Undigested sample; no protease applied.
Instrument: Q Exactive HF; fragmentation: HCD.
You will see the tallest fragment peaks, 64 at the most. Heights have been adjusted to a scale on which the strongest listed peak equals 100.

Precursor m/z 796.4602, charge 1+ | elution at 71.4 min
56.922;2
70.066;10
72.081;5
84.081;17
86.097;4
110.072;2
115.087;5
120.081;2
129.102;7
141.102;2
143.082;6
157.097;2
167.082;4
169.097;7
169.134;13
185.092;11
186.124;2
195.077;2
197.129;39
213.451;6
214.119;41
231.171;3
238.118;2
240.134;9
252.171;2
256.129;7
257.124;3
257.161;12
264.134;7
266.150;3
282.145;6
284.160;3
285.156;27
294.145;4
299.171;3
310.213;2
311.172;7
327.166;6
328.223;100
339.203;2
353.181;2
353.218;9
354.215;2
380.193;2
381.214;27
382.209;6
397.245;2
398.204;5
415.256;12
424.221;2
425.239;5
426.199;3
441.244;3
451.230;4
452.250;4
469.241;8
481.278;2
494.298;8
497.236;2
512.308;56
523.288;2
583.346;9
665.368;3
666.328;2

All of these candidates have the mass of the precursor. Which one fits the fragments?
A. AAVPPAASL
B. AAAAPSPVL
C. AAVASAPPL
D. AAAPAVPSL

Option B: AAAAPSPVL. b and y ion matches: 3 for A, 11 for B, 3 for C and 8 for D.

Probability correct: 99%
Peaks accounted for: 70.066 immonium P, 72.081 immonium V, 86.097 immonium L/I, 115.087 a2, 141.102 int(AP-CO), 143.082 b2, 157.097 int(PS-CO), 167.082 int(PS-H2O), 169.097 int(AP), 169.134 int(PV-CO), 185.092 int(PS), 186.124 a3, 197.129 int(PV), 214.119 b3, 231.171 y2, 238.118 int(APS-H2O), 240.134 int(AAP), 256.129 int(APS), 257.161 a4, 264.134 int(PSP-H2O), 266.150 int(SPV-H2O), 282.145 int(PSP), 284.160 int(SPV), 285.156 b4, 310.213 y3-H2O, 311.172 int(AAAP), 327.166 int(AAPS), 328.223 y3, 353.181 int(APSP), 354.215 a5, 381.214 int(PSPV), 382.209 b5, 397.245 y4-H2O, 415.256 y4, 441.244 a6, 451.230 b6-H2O, 469.241 b6, 494.298 y5-H2O, 512.308 y5, 583.346 y6, 665.368 b8